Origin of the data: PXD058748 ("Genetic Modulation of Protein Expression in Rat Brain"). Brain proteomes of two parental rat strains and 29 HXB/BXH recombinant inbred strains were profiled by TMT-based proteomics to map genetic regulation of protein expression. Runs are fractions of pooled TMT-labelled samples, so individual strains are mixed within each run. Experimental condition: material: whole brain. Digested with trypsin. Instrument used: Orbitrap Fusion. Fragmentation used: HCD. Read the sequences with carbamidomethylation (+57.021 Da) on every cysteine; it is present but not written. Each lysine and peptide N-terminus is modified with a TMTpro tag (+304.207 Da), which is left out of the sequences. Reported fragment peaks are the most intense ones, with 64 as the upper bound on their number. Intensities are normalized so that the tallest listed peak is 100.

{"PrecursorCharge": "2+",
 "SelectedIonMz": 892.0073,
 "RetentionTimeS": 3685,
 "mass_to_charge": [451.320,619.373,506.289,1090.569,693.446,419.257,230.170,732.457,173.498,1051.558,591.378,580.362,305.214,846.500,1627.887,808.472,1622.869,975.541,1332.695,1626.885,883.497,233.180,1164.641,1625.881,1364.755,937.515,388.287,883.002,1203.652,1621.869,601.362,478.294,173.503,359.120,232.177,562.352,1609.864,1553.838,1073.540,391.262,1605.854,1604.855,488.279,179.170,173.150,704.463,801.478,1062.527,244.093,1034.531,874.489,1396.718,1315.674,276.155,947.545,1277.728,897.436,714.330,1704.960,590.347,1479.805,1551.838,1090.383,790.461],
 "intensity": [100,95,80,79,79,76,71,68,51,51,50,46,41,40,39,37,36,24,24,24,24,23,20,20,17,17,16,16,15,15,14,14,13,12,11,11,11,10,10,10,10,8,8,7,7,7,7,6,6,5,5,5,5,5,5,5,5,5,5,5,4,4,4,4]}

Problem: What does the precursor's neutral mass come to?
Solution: Using (m/z − 1.00728) × 2, the mass is 1782.000 Da.

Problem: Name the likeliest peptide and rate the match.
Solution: NSLLNEDLEK
Confidence: secure, 99%

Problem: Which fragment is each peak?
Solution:
internal-NE: 244.093
tag ion: 305.214
internal-NED: 359.120
a1+: 391.262
b1+: 419.257
y1+: 451.320
a2+: 478.294
b2-H2O+: 488.279
b2+: 506.289
y2-H2O+: 562.352
y2+: 580.362
a3+: 591.378
b3-H2O+: 601.362
b3+: 619.373
y3+: 693.446
a4+: 704.463
b4+: 732.457
y4-H2O+: 790.461
y4+: 808.472
b5+: 846.500
precursor-H2O++: 883.002
precursor-NH3++: 883.497
y5+: 937.515
a6+: 947.545
b6+: 975.541
y6-NH3+: 1034.531
y6+: 1051.558
b7-NH3+: 1073.540
b7+: 1090.569
y7+: 1164.641
b8+: 1203.652
y8+: 1277.728
b9-NH3+: 1315.674
b9+: 1332.695
y9+: 1364.755

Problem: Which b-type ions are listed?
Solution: b1, b2, b3, b4, b5, b6, b7, b8 and b9.

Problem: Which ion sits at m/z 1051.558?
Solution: m/z 1051.558: y6+, the last 6 residues (NEDLEK), charge 1+.